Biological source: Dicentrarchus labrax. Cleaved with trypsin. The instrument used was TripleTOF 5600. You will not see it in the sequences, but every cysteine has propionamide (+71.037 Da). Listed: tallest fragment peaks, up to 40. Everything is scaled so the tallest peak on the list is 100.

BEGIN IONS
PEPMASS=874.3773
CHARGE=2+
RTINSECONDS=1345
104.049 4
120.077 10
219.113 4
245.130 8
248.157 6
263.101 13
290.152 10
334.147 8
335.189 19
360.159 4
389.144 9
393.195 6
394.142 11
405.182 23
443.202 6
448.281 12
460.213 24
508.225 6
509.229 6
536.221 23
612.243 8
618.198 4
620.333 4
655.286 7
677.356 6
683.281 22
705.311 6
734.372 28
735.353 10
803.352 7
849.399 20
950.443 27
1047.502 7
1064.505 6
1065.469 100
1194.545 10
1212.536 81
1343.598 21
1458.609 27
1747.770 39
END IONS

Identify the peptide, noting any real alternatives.
1. AAFDMFDTDGGGDISTK, 99%

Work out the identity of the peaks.
1065.469 y11; 1212.536 y12; 734.372 y8; 1458.609 y14; 950.443 y10; 536.221 b5; 405.182 b4; 683.281 b6; 1343.598 y13; 849.399 y9; 335.189 y3; 448.281 y4; 394.142 FDM internal; 290.152 b3; 1194.545 y12-18; 803.352 y15^2; 248.157 y2; 508.225 a5; 677.356 y7; 620.333 y6; 219.113 AF internal

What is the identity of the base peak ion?
Identity of m/z 1065.469: y11 - the last 11 residues (DTDGGGDISTK), charge 1+.

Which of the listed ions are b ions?
b3, b4, b5 and b6.

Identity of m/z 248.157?
The m/z 248.157 peak is y2, meaning the last 2 residues (TK), charge 1+.